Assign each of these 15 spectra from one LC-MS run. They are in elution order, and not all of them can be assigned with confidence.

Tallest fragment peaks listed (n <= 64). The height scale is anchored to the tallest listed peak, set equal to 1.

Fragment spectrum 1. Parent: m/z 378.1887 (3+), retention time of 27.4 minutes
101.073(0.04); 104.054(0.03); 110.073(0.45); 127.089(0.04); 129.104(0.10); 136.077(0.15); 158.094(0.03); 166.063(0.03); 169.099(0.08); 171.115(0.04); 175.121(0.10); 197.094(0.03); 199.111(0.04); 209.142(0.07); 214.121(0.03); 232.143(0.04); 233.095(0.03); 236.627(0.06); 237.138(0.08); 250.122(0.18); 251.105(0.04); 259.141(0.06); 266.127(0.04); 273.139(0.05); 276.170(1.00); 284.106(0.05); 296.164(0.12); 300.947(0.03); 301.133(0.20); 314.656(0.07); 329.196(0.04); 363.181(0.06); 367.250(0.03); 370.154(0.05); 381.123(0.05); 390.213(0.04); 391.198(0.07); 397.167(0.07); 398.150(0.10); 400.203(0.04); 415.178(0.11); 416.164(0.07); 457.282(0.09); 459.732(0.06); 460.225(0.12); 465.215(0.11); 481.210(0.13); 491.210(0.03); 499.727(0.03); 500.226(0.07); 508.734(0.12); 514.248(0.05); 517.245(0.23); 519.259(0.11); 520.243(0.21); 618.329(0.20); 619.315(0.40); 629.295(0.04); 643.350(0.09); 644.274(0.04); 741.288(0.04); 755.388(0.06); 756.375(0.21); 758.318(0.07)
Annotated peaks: 110.073 (imm(H)), 136.077 (imm(Y)), 158.094 (y1-NH3), 175.121 (y1), 197.094 (b2-NH3), 209.142 (internal HV-CO), 214.121 (b2), 237.138 (internal HV), 259.141 (y2-NH3), 273.139 (internal YH-CO), 276.170 (y2), 301.133 (internal YH), 391.198 (y3), 400.203 (internal YHV), 415.178 (internal NYH), 460.225 (y7++), 481.210 (internal HVEN[Deamidated]), 508.734 (y8-NH3++), 514.248 (b4), 517.245 (y8++), 520.243 (y4), 619.315 (y5), 756.375 (y6)
Shortlist:
- VNYHVEN[Deamidated]TR | very strong, 99%
Formula: C48H73N15O17 | Calculated monoisotopic mass: 1131.5309 Da | Explained intensity: 60% | Source protein: DNA-directed RNA polymerase subunit alpha (rpoA, A0AB35G077) | Organism: Leuconostoc gelidum

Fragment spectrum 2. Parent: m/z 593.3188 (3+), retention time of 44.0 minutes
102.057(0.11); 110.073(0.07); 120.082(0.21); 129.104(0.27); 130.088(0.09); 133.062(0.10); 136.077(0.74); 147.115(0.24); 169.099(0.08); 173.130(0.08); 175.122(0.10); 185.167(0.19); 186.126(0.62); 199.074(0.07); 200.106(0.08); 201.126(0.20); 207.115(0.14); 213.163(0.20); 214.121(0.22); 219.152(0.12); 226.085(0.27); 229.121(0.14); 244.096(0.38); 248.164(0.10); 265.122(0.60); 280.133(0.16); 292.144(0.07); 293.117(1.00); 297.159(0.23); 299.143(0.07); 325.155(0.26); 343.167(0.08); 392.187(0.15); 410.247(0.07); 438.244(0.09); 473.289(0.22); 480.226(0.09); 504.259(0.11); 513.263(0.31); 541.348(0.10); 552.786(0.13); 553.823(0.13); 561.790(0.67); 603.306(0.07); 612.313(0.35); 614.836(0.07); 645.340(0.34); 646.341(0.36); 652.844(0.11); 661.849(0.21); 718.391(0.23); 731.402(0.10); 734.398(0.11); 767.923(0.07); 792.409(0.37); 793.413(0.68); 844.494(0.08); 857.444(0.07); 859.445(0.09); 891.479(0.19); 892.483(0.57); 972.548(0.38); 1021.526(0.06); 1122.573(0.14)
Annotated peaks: 102.057 (a1), 110.073 (imm(H)), 120.082 (imm(F)), 129.104 (y1-H2O), 130.088 (y1-NH3), 136.077 (imm(Y)), 147.115 (y1), 226.085 (b2-H2O), 244.096 (b2), 248.164 (y2), 325.155 (b3-H2O), 343.167 (b3), 438.244 (b4-H2O), 504.259 (y8-H2O++), 513.263 (y8++), 552.786 (y9-H2O++), 561.790 (y9++), 603.306 (y10-H2O++), 612.313 (y10++), 652.844 (y11-H2O++), 661.849 (y11++), 718.391 (y12++), 767.923 (y13++), 1122.573 (y9)
Shortlist:
- ENVLVTPH[Carbamidomethyl]TAFYTTK | moderate, 65%
- other | very weak, 35%

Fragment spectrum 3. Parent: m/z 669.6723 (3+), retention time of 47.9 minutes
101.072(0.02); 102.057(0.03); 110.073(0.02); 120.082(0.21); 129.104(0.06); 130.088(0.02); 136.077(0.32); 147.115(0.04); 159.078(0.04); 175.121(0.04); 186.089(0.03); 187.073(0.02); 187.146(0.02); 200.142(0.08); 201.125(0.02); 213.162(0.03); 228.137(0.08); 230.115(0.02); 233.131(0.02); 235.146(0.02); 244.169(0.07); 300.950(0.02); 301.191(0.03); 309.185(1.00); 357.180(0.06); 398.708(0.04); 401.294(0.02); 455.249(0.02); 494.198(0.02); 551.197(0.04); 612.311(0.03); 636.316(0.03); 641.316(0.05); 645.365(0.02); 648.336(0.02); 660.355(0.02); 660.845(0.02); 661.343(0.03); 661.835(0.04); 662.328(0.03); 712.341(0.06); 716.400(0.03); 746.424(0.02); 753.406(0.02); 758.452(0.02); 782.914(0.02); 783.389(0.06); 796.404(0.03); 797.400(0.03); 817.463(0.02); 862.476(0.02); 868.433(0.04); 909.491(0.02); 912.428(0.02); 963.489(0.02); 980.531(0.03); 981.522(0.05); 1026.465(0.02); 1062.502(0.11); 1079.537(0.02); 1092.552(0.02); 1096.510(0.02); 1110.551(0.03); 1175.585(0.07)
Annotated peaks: 102.057 (imm(E)), 110.073 (imm(H)), 120.082 (imm(F)), 129.104 (y1-H2O), 130.088 (y1-NH3), 136.077 (imm(Y)), 147.115 (y1), 233.131 (a2), 398.708 (b7++), 455.249 (b8++), 612.311 (b11++), 712.341 (y6), 783.389 (y7), 796.404 (b7), 797.400 (b7 13C), 909.491 (b8), 912.428 (y8), 980.531 (b9), 1026.465 (y9)
Shortlist:
- YPVVHAELANEAAEM[Oxidation]AFK with an M+1 precursor | strong, 90%
Formula: C90H136N22O28S | Calculated monoisotopic mass: 2004.9615 Da | Explained intensity: 31% | Source protein: Valine--tRNA ligase (valS, A0ABP2B5J3) | Organism: Leuconostoc gasicomitatum

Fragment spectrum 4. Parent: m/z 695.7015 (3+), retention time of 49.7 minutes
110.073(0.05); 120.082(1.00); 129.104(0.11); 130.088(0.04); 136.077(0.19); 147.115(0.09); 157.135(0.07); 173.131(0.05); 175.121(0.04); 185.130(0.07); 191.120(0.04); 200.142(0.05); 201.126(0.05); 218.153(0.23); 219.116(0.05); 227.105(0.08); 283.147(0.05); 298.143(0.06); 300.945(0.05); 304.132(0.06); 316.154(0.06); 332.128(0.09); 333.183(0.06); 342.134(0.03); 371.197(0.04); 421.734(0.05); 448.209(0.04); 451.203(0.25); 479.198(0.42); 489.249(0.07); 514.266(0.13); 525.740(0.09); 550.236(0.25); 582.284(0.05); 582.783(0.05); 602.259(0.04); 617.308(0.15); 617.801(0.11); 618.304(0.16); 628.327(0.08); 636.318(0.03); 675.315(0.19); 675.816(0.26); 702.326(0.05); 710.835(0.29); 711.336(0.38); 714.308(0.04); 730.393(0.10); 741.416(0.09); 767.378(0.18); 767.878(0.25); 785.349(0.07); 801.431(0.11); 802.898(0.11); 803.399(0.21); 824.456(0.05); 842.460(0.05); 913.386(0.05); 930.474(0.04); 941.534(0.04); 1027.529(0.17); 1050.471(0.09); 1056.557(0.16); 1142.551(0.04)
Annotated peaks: 175.121 (y1), 421.734 (b7++), 489.249 (y4), 514.266 (y9++), 617.308 (y5), 628.327 (b5), 730.393 (y6), 741.416 (b6), 801.431 (y7), 824.456 (b7-H2O), 842.460 (b7), 930.474 (y8), 941.534 (b8), 1027.529 (y9), 1056.557 (b9), 1142.551 (y10)
Shortlist:
- TRPSWITVDPEAIQENAR with an M+2 precursor | very strong, 99%
Formula: C90H143N27O30 | Calculated monoisotopic mass: 2082.0494 Da | Explained intensity: 18% | Source protein: Alanine racemase (alr, A0AB35FXI2) | Organism: Leuconostoc gelidum

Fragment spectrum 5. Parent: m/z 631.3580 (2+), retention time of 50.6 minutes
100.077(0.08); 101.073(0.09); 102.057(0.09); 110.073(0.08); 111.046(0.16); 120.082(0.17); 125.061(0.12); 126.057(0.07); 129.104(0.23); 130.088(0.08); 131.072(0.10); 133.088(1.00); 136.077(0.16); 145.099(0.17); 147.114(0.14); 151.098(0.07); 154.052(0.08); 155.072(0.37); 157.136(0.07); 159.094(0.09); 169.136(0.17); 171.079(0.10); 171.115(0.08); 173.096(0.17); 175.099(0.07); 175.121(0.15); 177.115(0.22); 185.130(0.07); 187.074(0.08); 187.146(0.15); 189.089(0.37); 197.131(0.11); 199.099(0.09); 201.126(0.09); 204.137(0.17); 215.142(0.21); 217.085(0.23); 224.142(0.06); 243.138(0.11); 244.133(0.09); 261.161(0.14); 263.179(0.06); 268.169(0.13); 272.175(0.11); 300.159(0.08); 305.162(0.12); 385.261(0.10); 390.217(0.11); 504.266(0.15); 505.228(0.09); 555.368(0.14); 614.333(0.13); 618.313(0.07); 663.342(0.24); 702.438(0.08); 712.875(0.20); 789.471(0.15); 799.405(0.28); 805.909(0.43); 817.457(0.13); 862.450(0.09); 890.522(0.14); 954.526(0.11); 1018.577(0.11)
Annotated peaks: 101.073 (imm(Q)), 102.057 (imm(E)), 120.082 (imm(F)), 175.121 (y1), 215.142 (a2), 243.138 (b2), 272.175 (y2), 385.261 (y3), 555.368 (y5), 702.438 (y6), 789.471 (y7), 890.522 (y8), 1018.577 (y9)
Shortlist:
- IEQTSFGILPR with an M+1 precursor | very strong, 98%
Formula: C57H93N15O17 | Calculated monoisotopic mass: 1259.6874 Da | Explained intensity: 17%

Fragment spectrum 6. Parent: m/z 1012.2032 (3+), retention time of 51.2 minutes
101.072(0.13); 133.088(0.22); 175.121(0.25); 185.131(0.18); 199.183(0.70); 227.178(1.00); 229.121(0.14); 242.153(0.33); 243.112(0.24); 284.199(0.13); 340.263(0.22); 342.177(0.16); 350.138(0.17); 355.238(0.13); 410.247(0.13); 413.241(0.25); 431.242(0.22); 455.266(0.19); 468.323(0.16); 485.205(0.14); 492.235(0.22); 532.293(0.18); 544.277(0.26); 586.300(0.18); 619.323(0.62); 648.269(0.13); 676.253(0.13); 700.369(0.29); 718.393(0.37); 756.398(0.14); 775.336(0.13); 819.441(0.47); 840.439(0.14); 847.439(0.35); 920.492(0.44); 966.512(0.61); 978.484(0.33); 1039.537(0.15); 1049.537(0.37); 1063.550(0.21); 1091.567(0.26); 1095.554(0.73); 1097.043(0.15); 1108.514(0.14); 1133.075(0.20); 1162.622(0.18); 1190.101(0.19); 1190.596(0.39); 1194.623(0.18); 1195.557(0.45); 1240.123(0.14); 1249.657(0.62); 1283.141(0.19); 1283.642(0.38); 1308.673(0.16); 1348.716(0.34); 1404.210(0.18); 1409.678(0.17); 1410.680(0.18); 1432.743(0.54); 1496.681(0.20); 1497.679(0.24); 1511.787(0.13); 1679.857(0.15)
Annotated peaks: 101.072 (imm(Q)), 175.121 (y1), 199.183 (a2), 227.178 (b2), 340.263 (b3), 355.238 (internal ILQ), 431.242 (y4), 468.323 (b4), 532.293 (y5), 619.323 (y6), 718.393 (y7), 819.441 (y8), 966.512 (y9), 1039.537 (y20++), 1095.554 (y10), 1194.623 (y11), 1283.141 (y25++), 1283.642 (y25++ 13C), 1308.673 (y12)
Shortlist:
- IILQSVDAN[Deamidated]GKVDPTATNVEFTVSTGAQR with an M+2 precursor | strong, 85%
- other | very weak, 15%
Formula: C130H214N36O47 | Calculated monoisotopic mass: 3031.5462 Da | Explained intensity: 40%

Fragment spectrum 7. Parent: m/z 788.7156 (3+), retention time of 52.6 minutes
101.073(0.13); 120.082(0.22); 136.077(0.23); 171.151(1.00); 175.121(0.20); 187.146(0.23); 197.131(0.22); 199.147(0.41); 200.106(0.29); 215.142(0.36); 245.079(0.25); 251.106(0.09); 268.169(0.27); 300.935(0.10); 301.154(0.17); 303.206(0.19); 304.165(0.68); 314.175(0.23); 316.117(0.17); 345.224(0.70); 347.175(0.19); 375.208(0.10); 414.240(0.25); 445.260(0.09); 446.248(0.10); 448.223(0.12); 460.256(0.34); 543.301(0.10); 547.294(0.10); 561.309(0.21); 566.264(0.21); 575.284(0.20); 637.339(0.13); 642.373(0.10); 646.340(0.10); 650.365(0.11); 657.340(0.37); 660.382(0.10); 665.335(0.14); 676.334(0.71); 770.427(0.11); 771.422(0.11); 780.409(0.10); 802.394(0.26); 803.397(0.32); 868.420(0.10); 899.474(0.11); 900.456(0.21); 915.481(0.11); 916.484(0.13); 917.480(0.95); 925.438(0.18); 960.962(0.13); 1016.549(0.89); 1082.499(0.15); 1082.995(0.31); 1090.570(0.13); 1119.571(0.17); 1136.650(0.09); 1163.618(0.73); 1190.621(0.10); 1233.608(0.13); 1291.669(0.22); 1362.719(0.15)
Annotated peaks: 101.073 (imm(Q)), 120.082 (imm(F)), 171.151 (a2), 175.121 (y1), 199.147 (b2), 304.165 (y2), 314.175 (b3), 316.117 (internal DEA), 566.264 (y4), 646.340 (y11++), 665.335 (y5), 802.394 (y6), 803.397 (y14++), 915.481 (y7), 916.484 (y7 13C), 917.480 (y7 13C2), 1082.499 (y19++), 1082.995 (y19++ 13C), 1119.571 (y9), 1190.621 (y10), 1291.669 (y11)
Shortlist:
- VVDEANEGQETAGFIHVFDER with an M+2 precursor | moderate, 65%
- VVDEAN[Deamidated]EGQETAGFIHVFDER with an M+1 precursor | very weak, 35%
Source protein: DUF3013 family protein (KII88_08355, A0AB35G1G6) | Organism: Leuconostoc gelidum

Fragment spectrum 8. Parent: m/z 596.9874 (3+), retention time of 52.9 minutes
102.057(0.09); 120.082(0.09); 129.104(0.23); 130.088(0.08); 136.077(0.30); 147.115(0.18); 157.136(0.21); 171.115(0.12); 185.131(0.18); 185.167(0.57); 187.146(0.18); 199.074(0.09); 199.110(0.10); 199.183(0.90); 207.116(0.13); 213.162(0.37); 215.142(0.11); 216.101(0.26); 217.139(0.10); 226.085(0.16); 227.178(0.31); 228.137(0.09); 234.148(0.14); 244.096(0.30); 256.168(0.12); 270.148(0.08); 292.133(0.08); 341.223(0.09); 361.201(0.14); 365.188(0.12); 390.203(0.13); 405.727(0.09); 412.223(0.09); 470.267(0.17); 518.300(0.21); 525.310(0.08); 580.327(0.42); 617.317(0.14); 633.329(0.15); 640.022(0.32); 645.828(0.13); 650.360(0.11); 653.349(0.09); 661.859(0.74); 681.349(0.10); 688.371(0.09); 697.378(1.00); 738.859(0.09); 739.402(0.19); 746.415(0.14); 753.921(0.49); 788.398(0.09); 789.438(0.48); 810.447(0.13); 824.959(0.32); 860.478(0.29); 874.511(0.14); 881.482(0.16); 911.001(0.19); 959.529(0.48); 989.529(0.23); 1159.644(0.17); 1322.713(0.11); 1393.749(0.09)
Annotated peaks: 120.082 (imm(F)), 129.104 (y1-H2O), 130.088 (y1-NH3), 147.115 (y1), 185.167 (a2), 213.162 (b2), 234.148 (y2), 365.188 (y3), 617.317 (y11++), 645.828 (y12++), 681.349 (y13++), 738.859 (y14++), 788.398 (y15++)
Shortlist:
- VLVDAGPFSGHMIVMSK with an M+1 precursor | very strong, 99%
Formula: C80H130N20O22S2 | Calculated monoisotopic mass: 1786.9110 Da | Explained intensity: 17% | Source protein: MFS transporter (KII88_06120, A0AB35G002) | Organism: Leuconostoc gelidum

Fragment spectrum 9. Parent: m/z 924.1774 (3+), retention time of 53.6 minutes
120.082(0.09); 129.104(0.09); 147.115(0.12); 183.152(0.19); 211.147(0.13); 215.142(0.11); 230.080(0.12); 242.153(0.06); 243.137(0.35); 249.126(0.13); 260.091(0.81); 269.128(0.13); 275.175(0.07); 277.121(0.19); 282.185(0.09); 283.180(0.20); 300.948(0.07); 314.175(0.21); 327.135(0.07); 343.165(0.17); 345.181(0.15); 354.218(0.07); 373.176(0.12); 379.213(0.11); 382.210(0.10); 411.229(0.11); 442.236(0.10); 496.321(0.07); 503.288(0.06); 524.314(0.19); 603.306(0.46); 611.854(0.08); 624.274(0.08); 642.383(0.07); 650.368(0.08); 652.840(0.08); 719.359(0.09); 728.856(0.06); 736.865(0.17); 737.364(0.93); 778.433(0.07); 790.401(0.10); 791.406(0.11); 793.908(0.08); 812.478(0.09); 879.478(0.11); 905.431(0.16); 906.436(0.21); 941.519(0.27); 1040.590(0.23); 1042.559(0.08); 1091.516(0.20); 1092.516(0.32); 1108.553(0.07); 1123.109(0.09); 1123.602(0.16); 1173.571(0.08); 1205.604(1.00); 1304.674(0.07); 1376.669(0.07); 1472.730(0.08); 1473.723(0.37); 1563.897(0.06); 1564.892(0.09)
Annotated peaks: 120.082 (imm(F)), 215.142 (a2), 243.137 (b2), 282.185 (internal API), 283.180 (internal PGK), 314.175 (b3), 327.135 (internal PND), 379.213 (y3), 411.229 (b4), 496.321 (a5), 524.314 (b5), 603.306 (y11++), 611.854 (b12++), 650.368 (y6), 652.840 (y12++), 778.433 (y7), 793.908 (y15-NH3++), 879.478 (y8), 1091.516 (y10-NH3), 1092.516 (y10-NH3 13C), 1108.553 (y10), 1205.604 (y11), 1304.674 (y12), 1563.897 (b15), 1564.892 (b15 13C)
Shortlist:
- IEAPIPGKPYVGIEVPNDTQATVGFR with an M+2 precursor | strong, 90%
Formula: C126H198N32O38 | Calculated monoisotopic mass: 2767.4545 Da | Explained intensity: 41%

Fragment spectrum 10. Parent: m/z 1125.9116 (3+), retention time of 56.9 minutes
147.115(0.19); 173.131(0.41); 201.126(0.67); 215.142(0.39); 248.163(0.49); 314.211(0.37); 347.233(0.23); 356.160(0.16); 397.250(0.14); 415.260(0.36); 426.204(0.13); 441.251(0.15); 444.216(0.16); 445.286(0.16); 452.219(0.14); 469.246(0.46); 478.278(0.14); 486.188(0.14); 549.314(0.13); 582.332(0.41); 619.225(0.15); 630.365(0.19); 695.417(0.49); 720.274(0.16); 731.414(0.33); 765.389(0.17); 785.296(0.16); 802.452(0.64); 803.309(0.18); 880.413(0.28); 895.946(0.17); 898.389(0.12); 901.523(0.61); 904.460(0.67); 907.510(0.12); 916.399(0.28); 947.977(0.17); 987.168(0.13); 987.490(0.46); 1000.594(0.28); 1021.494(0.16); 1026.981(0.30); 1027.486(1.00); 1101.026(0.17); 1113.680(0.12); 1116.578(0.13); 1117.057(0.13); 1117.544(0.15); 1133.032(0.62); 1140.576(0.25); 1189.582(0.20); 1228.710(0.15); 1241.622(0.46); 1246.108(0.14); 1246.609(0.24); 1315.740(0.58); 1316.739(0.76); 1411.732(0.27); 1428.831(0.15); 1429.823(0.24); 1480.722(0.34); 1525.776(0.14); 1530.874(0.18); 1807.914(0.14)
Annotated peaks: 147.115 (y1), 173.131 (a2), 201.126 (b2), 248.163 (y2), 314.211 (b3), 356.160 (internal PGSN), 397.250 (b4-H2O), 415.260 (b4), 469.246 (internal PGSNI), 582.332 (internal PGSNII), 1026.981 (y18++), 1027.486 (y18++ 13C), 1101.026 (y20-CH4SO++), 1133.032 (y20++), 1140.576 (y10), 1246.108 (y22++), 1246.609 (y22++ 13C)
Shortlist:
- TVLTPGSNIIIPDPTFGEYAM[Oxidation]HAQIEQADTK with an M+2 precursor | moderate, 70%
- TVLTPGSN[Deamidated]IIIPDPTFGEYAM[Oxidation]HAQIEQADTK with an M+1 precursor | very weak, 15%

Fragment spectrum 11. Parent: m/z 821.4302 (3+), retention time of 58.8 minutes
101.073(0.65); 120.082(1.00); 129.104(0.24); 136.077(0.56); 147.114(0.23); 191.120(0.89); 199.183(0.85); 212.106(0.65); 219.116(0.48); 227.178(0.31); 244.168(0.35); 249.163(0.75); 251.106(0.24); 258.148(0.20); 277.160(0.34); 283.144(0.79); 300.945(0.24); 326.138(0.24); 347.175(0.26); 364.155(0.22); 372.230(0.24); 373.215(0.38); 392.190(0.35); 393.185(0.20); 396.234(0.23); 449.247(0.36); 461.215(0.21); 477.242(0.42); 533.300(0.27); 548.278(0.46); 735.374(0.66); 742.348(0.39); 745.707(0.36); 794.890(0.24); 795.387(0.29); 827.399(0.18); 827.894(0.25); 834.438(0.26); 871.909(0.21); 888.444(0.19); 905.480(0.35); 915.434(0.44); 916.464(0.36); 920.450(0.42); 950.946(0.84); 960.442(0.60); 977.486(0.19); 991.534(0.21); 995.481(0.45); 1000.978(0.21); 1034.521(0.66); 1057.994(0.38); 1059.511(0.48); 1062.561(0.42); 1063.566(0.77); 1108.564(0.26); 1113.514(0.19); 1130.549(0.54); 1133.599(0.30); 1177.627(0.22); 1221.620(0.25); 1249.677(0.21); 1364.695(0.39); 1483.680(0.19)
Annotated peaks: 101.073 (imm(Q)), 120.082 (imm(F)), 129.104 (y1-H2O), 147.114 (y1), 199.183 (a2), 227.178 (b2), 258.148 (y2-H2O), 373.215 (y3), 742.348 (y12++), 745.707 (y20+++), 827.399 (y14++), 827.894 (y14++ 13C), 888.444 (y16-CH4SO++), 920.450 (y16++), 1483.680 (y12)
Shortlist:
- LLPNALSVAVFDTSFHQTM[Oxidation]PEK with an M+1 precursor | weak, 55%
- other | weak, 45%

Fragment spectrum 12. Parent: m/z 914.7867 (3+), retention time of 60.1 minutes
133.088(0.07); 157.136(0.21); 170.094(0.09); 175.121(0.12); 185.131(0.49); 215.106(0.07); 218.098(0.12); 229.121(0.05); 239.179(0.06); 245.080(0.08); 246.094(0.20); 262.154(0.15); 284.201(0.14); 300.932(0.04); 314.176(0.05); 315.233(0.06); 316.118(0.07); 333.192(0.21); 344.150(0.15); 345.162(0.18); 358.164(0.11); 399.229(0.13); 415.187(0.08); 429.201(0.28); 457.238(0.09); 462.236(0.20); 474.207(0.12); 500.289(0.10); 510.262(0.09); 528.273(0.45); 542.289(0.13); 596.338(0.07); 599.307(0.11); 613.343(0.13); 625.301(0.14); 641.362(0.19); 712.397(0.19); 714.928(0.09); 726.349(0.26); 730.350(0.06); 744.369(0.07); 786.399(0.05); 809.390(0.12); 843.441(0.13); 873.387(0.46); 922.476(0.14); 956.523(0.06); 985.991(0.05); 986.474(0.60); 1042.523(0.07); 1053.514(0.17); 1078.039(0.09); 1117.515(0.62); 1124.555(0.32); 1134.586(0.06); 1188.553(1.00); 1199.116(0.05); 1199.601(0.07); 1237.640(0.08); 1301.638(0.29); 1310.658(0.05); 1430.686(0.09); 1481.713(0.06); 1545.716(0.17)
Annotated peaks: 175.121 (y1), 218.098 (a2), 246.094 (b2), 345.162 (b3), 474.207 (b4), 1042.523 (y19++), 1078.039 (y20++), 1134.586 (y21++), 1310.658 (y12)
Shortlist:
- NMVEIALDDAVIM[Oxidation]ANGGHTENEILR with an M+1 precursor | strong, 85%
- other | very weak, 15%
Formula: C114H189N33O41S2 | Calculated monoisotopic mass: 2740.3160 Da | Explained intensity: 10%

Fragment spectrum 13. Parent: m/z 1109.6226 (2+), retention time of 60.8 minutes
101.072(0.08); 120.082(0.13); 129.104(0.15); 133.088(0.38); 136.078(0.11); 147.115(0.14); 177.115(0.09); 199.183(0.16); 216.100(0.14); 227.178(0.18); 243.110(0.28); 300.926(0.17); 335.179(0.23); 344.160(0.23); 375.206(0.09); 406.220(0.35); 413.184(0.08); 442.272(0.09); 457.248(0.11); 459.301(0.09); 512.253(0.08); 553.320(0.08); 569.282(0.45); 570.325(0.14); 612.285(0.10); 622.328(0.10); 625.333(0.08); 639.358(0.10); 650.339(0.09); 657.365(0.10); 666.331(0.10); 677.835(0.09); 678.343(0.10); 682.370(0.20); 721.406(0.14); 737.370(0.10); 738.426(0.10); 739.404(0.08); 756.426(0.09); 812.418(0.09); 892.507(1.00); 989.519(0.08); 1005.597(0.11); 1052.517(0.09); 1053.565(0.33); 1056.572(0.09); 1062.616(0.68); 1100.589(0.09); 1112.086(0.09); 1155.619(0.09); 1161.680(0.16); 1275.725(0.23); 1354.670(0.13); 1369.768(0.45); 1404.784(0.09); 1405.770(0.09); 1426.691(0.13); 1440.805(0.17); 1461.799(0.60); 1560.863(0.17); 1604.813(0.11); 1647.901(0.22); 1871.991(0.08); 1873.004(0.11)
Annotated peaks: 101.072 (imm(Q)), 129.104 (y1-H2O), 136.078 (imm(Y)), 147.115 (y1), 199.183 (a2), 216.100 (internal TN), 227.178 (b2), 243.110 (internal NQ), 335.179 (y3), 344.160 (internal TNQ), 406.220 (y4), 442.272 (b4), 457.248 (internal ITNQ), 569.282 (y5), 570.325 (b5), 639.358 (b6-H2O), 657.365 (b6), 682.370 (y6), 738.426 (b7-H2O), 739.404 (b7-NH3), 756.426 (b7), 892.507 (y8), 1005.597 (y9), 1062.616 (y10), 1100.589 (prec-NH3++), 1155.619 (b11), 1161.680 (y11), 1275.725 (y12), 1404.784 (y13), 1461.799 (y14), 1560.863 (y15), 1647.901 (y16), 1871.991 (y18-H2O), 1873.004 (y18-H2O 13C)
Shortlist:
- LITNQSVGENVGLPLLYAGMK with an M+1 precursor | very strong, 99%
Formula: C99H165N25O30S | Calculated monoisotopic mass: 2216.1875 Da | Explained intensity: 64% | Source protein: ABC transporter ATP-binding protein (KII88_04105, A0AB35FYN5) | Organism: Leuconostoc gelidum

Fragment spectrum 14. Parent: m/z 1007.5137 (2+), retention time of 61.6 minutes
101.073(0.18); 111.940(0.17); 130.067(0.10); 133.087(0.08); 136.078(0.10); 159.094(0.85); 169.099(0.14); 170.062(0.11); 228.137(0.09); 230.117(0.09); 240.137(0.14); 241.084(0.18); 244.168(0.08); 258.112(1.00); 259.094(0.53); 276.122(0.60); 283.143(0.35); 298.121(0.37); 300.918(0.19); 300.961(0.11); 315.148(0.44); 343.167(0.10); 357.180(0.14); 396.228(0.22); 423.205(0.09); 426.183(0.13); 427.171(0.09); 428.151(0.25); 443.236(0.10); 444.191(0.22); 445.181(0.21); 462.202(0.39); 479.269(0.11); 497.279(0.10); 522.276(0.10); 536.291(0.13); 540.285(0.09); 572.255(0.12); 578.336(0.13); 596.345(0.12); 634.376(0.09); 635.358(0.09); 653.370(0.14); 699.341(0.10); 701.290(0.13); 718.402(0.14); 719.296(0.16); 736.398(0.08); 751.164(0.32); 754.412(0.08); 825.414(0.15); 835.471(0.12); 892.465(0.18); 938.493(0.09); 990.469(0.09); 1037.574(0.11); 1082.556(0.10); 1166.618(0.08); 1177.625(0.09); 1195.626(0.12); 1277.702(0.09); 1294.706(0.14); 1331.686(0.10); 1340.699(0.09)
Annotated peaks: 101.073 (imm(Q)), 159.094 (imm(W)), 169.099 (b2-H2O), 228.137 (internal VQ), 240.137 (b3-H2O), 258.112 (y2-H2O), 259.094 (y2-NH3), 276.122 (y2), 283.143 (internal PGQ), 315.148 (internal WQ), 357.180 (internal VQE), 396.228 (internal PGQL), 444.191 (y3-H2O), 445.181 (y3-NH3), 462.202 (y3), 497.279 (internal PGQLT), 522.276 (b6-H2O), 540.285 (b6), 596.345 (internal PGQLTV), 635.358 (b7-H2O), 653.370 (b7), 701.290 (y5-H2O), 719.296 (y5), 736.398 (b8-H2O), 754.412 (b8), 835.471 (b9-H2O), 1082.556 (b11), 1177.625 (b12-H2O), 1195.626 (b12), 1277.702 (b13-NH3), 1294.706 (b13)
Shortlist:
- VSAPGQLTVNDLVQEWQE with an M+1 precursor | strong, 90%
Formula: C88H137N23O31 | Calculated monoisotopic mass: 2011.9851 Da | Explained intensity: 63% | Source protein: 3-dehydroquinate dehydratase (C122C_0605, A0ABM9V0M5) | Organism: Leuconostoc gasicomitatum

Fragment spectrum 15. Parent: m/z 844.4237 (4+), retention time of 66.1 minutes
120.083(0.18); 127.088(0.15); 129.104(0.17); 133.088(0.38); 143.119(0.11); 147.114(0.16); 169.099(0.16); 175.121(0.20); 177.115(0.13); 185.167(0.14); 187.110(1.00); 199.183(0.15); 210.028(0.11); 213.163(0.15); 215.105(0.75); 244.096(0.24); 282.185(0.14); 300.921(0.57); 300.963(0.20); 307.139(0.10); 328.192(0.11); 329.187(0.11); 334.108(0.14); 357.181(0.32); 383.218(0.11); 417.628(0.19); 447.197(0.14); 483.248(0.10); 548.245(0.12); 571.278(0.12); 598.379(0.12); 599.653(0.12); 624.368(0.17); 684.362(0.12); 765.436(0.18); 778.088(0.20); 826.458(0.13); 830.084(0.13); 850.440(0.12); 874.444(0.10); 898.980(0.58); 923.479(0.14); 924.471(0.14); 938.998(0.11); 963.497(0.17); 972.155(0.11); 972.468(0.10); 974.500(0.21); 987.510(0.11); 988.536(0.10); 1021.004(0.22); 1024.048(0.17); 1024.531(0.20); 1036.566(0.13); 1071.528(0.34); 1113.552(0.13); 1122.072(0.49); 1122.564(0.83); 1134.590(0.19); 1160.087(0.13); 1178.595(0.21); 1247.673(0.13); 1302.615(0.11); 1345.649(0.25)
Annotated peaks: 120.083 (imm(F)), 175.121 (y1), 187.110 (a2), 215.105 (b2), 328.192 (b3), 329.187 (internal QLS), 334.108 (internal SDM), 357.181 (internal LDQ), 383.218 (y3), 447.197 (internal LSDM), 571.278 (b5), 599.653 (y15+++), 624.368 (y5), 684.362 (b6), 850.440 (y14++), 898.980 (y15++), 963.497 (y16++), 1021.004 (y17++), 1071.528 (y18++), 1113.552 (y19-NH3++), 1122.072 (y19++), 1122.564 (y19++ 13C), 1178.595 (y20++)
Shortlist:
- DVLDQLSDMITTDEPSDFKQELLDQIAHR with an M+2 precursor | very strong, 99%
Formula: C144H230N38O53S | Calculated monoisotopic mass: 3371.6191 Da | Explained intensity: 50% | Source protein: BglG family transcription antiterminator (KII88_03075, A0AB35FYU0) | Organism: Leuconostoc gelidum

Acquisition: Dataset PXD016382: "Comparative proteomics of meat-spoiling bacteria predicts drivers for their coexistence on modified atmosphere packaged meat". Conditions of this sample: material: bacterial cells; medium: meat simulation medium; time: exponential growth phase. The peptides result from digestion with trypsin. Note that the data were acquired on Q Exactive HF-X with HCD fragmentation.